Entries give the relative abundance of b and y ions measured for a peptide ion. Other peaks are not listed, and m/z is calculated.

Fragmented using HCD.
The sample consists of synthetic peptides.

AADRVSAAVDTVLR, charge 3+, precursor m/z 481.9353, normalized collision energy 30
143.081(0.050) = b2
175.119(0.070) = y1
244.663(0.010) = y4²⁺
288.203(0.130) = y2
300.659(0.020) = b6²⁺
336.177(0.050) = b7²⁺
351.711(0.020) = y6²⁺
371.696(0.090) = b8²⁺
387.271(0.340) = y3
414.210(0.040) = b4
488.319(0.410) = y4
513.278(0.030) = b5
529.267(0.020) = b11²⁺
593.849(0.030) = y11²⁺
600.310(0.130) = b6
603.346(1.000) = y5
651.362(0.160) = y12²⁺
671.347(0.380) = b7
686.881(0.110) = y13²⁺
702.414(0.460) = y6
742.384(0.920) = b8
773.452(0.070) = y7
841.453(0.070) = b9
956.480(0.040) = b10

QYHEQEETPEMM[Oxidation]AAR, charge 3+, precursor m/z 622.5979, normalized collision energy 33
175.119(0.176) = y1
246.156(0.022) = y2
317.193(0.143) = y3
343.648(0.022) = b5²⁺
408.170(0.044) = b6²⁺
411.186(1.000) = y7²⁺
429.188(0.132) = b3
461.710(0.033) = y8²⁺
464.229(0.121) = y4
472.691(0.077) = b7²⁺
595.269(0.461) = y5
686.289(0.110) = b5
724.312(0.297) = y6
815.332(0.198) = b6
821.364(0.890) = y7
869.364(0.077) = y14²⁺
922.412(0.044) = y8
944.374(0.187) = b7
1045.422(0.121) = b8

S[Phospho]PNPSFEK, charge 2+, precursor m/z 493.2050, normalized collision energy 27
147.113(0.070) = y1
265.058(0.070) = b2
276.155(0.020) = y2
304.158(0.030) = y5²⁺
361.179(0.020) = y6²⁺
379.101(0.040) = b3
409.706(0.240) = y7²⁺
423.224(0.040) = y3
510.256(0.030) = y4
607.309(1.000) = y5
721.352(0.150) = y6
818.404(0.060) = y7

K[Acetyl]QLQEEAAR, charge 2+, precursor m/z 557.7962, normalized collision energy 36
175.119(0.150) = y1
246.156(0.050) = y2
299.171(0.410) = b2
317.193(0.130) = y3
412.255(0.100) = b3
446.236(0.170) = y4
575.278(0.250) = y5
703.337(0.360) = y6
798.399(0.020) = b6
816.421(1.000) = y7
944.480(0.190) = y8

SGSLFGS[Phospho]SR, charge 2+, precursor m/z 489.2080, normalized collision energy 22
145.061(0.100) = b2
175.119(0.030) = y1
232.093(0.320) = b3
262.151(0.090) = y2
317.123(0.080) = y5²⁺
345.177(0.200) = b4
373.665(0.130) = y6²⁺
417.181(0.110) = y7²⁺
429.149(0.040) = y3
445.692(0.040) = y8²⁺
486.171(0.420) = y4
492.245(0.110) = b5
633.239(1.000) = y5
746.323(0.200) = y6
833.355(0.090) = y7

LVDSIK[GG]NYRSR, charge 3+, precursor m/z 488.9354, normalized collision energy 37
175.119(0.280) = y1
213.160(0.130) = b2
262.151(0.050) = y2
469.252(0.080) = y6²⁺
525.794(0.060) = y7²⁺
569.310(0.690) = y8²⁺
626.823(1.000) = y9²⁺
676.357(0.400) = y10²⁺
695.358(0.030) = y5

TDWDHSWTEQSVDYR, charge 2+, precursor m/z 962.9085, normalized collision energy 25
338.182(1.000) = y2
453.209(0.143) = y3
639.310(0.071) = y5
655.247(0.286) = b5
704.318(0.428) = y11²⁺
742.279(0.214) = b6
761.831(0.143) = y12²⁺
767.368(0.071) = y6
854.871(0.714) = y13²⁺
896.411(0.143) = y7
928.358(0.143) = b7
997.458(0.286) = y8
1183.538(0.286) = y9
1270.570(0.286) = y10
1587.635(0.214) = b13

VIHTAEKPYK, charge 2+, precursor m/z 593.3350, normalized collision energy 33
147.113(0.140) = y1
213.160(0.050) = b2
310.176(0.050) = y2
350.219(0.330) = b3
407.229(0.250) = y3
451.266(0.080) = b4
487.259(1.000) = y8²⁺
535.324(0.100) = y4
543.801(0.130) = y9²⁺
664.366(0.050) = y5
735.404(0.200) = y6
836.451(0.390) = y7
973.510(0.200) = y8

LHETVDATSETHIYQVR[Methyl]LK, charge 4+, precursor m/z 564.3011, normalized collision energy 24
251.150(0.160) = b2
348.172(0.080) = b6²⁺
380.193(0.040) = b3
383.690(0.080) = b7²⁺
434.214(0.020) = b8²⁺
463.261(0.110) = y11³⁺
481.241(0.120) = b4
496.944(0.300) = y12³⁺
520.623(0.100) = y13³⁺
535.827(0.020) = y8²⁺
558.965(0.190) = y14³⁺
580.309(0.070) = b5
586.351(0.130) = y9²⁺
650.872(0.230) = y10²⁺
668.685(0.080) = y17³⁺
694.388(1.000) = y11²⁺
695.336(0.220) = b6
703.364(0.060) = b18³⁺
714.371(0.030) = y18³⁺
744.912(0.650) = y12²⁺
766.373(0.260) = b7
780.431(0.180) = y13²⁺
837.944(0.280) = y14²⁺
867.421(0.030) = b8

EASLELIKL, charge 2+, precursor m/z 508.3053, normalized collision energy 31
132.102(0.100) = y1
201.087(0.140) = b2
260.197(1.000) = y2
288.119(0.040) = b3
364.749(0.020) = y6²⁺
373.281(0.230) = y3
401.203(0.030) = b4
486.365(0.290) = y4
530.246(0.040) = b5
615.408(0.590) = y5
643.330(0.030) = b6
728.492(0.150) = y6
815.524(0.300) = y7
886.561(0.050) = y8

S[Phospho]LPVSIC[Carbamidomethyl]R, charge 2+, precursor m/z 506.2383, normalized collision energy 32
175.119(0.050) = y1
281.090(0.020) = b2
335.150(0.040) = y2
366.197(1.000) = y6²⁺
378.142(0.010) = b3
422.739(0.010) = y7²⁺
448.234(0.070) = y3
535.266(0.720) = y4
634.334(0.420) = y5
731.387(0.670) = y6